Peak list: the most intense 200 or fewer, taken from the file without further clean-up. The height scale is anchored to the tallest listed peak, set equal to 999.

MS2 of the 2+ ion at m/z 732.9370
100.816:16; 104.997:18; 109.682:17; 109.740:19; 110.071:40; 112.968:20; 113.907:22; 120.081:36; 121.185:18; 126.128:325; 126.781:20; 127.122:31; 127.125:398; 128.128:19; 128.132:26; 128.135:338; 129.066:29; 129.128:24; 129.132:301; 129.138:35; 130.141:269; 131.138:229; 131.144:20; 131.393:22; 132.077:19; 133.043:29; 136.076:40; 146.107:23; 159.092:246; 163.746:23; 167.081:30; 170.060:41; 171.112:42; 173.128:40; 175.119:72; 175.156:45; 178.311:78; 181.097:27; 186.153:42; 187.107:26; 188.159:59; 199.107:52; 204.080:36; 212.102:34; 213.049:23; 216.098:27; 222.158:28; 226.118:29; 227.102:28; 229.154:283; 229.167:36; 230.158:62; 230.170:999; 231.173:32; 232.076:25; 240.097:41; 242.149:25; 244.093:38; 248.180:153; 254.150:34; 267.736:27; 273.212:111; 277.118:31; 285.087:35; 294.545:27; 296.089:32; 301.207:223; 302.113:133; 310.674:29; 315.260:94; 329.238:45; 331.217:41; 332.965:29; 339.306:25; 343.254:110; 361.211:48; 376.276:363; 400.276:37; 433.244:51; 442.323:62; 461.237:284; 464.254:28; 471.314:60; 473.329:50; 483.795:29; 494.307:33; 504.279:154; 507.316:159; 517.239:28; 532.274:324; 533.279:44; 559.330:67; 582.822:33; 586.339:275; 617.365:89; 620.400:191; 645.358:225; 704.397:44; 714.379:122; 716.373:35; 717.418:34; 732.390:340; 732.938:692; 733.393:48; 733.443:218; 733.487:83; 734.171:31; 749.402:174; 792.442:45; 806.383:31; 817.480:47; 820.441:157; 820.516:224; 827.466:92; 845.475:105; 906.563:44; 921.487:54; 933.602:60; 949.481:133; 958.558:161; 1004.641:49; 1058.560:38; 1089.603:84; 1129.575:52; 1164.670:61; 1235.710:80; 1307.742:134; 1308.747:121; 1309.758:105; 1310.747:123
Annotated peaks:
- 126.128: reporter
- 127.122: reporter
- 127.125: reporter
- 128.128: reporter
- 128.132: reporter
- 128.135: reporter
- 129.128: reporter
- 129.132: reporter
- 129.138: reporter
- 130.141: reporter
- 131.138: reporter
- 131.144: reporter
- 133.043: C(cam) immonium
- 230.170: cleaved tag
- 231.173: cleaved tag isotope
- 273.212: a1+
- 301.207: b1+
- 376.276: y1+
- 433.244: a2+
- 461.237: b2+
- 494.307: y7-NH3++
- 504.279: a3+
- 507.316: y2+
- 532.274: b3+
- 533.279: b3+ isotope
- 617.365: a4+
- 620.400: y3+
- 645.358: b4+
- 714.379: b5-H2O+
- 732.938: precursor++
- 733.443: precursor++ isotope
- 817.480: a6+
- 820.516: y5+
- 827.466: b6-H2O+
- 845.475: b6+
- 933.602: y6+
- 958.558: b7+
- 1004.641: y7+
- 1089.603: b8+
- 1164.670: y8+
Match: [TMT6plex]-AC[Carbamidomethyl]AISILMK[TMT6plex]
Posterior probability: 0.99
Other candidates: none found
Formula: C59[13C]8H119N13[15N]2O16S2; Calculated monoisotopic mass: 1463.8610 Da; Precursor mass error: -1.0 ppm; Share of listed intensity explained: 57%; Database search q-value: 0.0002; Neutral mass: 1463.859 Da; Specificity: one end was not made by the enzyme; Order taken from the database: S5-I6

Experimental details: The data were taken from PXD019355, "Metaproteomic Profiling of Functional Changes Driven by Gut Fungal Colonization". The material is from Mus musculus. Experimental condition: material: jejunal tissue. The proteins were cleaved with trypsin. Run on Orbitrap Fusion Lumos, fragmented with HCD.